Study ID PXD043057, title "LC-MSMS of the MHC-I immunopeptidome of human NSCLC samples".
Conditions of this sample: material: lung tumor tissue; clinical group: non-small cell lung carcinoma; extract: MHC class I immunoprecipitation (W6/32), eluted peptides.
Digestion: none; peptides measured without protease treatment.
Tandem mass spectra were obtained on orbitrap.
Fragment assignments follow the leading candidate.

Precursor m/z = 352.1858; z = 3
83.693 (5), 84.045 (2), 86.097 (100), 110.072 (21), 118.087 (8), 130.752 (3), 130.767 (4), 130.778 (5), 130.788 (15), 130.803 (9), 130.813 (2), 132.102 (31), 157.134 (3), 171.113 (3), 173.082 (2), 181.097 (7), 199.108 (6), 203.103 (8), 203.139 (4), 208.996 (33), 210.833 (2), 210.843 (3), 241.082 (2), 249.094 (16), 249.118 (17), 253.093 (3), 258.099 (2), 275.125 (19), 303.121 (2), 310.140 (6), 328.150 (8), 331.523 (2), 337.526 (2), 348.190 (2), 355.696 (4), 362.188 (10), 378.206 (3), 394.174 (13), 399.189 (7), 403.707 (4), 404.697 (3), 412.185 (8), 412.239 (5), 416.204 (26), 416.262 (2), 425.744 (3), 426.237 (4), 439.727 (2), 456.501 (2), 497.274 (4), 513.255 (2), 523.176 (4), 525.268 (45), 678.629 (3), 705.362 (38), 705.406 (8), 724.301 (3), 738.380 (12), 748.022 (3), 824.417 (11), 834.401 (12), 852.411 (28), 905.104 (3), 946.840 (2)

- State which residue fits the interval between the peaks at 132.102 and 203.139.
  gap=71.037; residue=alanine (A); residue mass=71.037

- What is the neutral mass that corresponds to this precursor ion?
  In daltons, 1053.536, from (m/z − 1.00728) × 3.

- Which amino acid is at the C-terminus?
  That is leucine or isoleucine (L/I).

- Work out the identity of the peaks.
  [(132.10, "y1"), (203.14, "y2"), (275.13, "b2"), (412.19, "b3"), (525.27, "b4"), (362.19, "b6++"), (852.41, "b7"), (394.17, "b3-H2O"), (705.36, "b6-H2O"), (834.40, "b7-H2O"), (497.27, "a4"), (824.42, "a7"), (171.11, "int(PT-CO)"), (181.10, "int(PT-H2O)"), (199.11, "int(PT)"), (310.14, "int(PTE-H2O)"), (328.15, "int(PTE)"), (399.19, "int(PTEA)"), (84.05, "immonium E-H2O"), (86.10, "immonium L/I"), (110.07, "immonium H")]

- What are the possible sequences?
  * HHHLPTEAL	99%

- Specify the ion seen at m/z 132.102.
  The ion y1 gives the peak at m/z 132.102; it corresponds to the last residue (L), charge 1+.